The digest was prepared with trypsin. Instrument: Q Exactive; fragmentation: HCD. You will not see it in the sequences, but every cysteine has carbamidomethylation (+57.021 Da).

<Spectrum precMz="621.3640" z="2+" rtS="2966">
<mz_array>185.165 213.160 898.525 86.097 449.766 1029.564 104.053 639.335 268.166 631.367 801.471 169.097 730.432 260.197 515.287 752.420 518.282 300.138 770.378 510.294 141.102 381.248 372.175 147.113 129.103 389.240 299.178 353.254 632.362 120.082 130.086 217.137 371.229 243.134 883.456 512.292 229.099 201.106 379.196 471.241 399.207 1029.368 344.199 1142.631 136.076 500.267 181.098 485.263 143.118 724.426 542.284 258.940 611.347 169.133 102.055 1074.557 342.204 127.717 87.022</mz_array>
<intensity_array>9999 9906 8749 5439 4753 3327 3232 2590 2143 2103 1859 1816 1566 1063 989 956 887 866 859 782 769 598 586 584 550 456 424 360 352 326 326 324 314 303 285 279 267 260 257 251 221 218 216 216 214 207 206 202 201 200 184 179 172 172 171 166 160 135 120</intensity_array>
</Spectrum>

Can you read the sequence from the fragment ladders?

Taking the precursor at m/z 621.3640 with its charge of 2+, we get a neutral mass of 1240.713 Da.

For the y series, read from the C-terminus and start from water plus a proton (19.018):
y1 147.113: +128.095 = K
y2 260.197: +113.084 = L/I
y3 389.240: +129.043 = E
y4 518.282: +129.042 = E
y5 631.367: +113.085 = L/I
y6 730.432: +99.065 = V
y7 801.471: +71.039 = A
y8 898.525: +97.054 = P
y9 1029.564: +131.039 = M
Subtract the last y ion from the whole peptide (MH+): 212.16 = a gap, perhaps L/I + V

b ions read from the N-terminal end; the starting point is a proton (1.007):
b2 213.160: +212.153 = a gap, perhaps L/I + V
b3 344.199: +131.039 = M
b5 512.292: +168.093 = a gap, perhaps A + P

Reading, N- to C-terminus: {212.153}MPAVLEELK (unresolved stretches are given as masses). I and L are not distinguished.

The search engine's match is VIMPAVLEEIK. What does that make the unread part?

Gap 212.153 -> VI (212.152)
The peptide's calculated mass is 1240.710 Da.

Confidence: 0.99
Peaks accounted for:
ion	m/z
Imm-L/I	86.10
Imm-E	102.06
Imm-M	104.05
y1-18	129.10
y1-17	130.09
int. PA-28	141.10
y1	147.11
int. PA	169.10
a2	185.17
int. MP-28	201.11
b2	213.16
int. MP	229.10
int. LE	243.13
y2	260.20
int. PAV	268.17
int. MPA	300.14
int. VLE	342.20
b3	344.20
y3-18	371.23
int. LEE	372.18
int. PAVL	381.25
y3	389.24
int. MPAV	399.21
y8^2	449.77
int. VLEE	471.24
int. LEEI	485.26
y4-18	500.27
int. PAVLE	510.29
b5	512.29
y9^2	515.29
y4	518.28
y5	631.37
int. PAVLEE	639.34
y6	730.43
y7	801.47
y8	898.53
y9	1029.56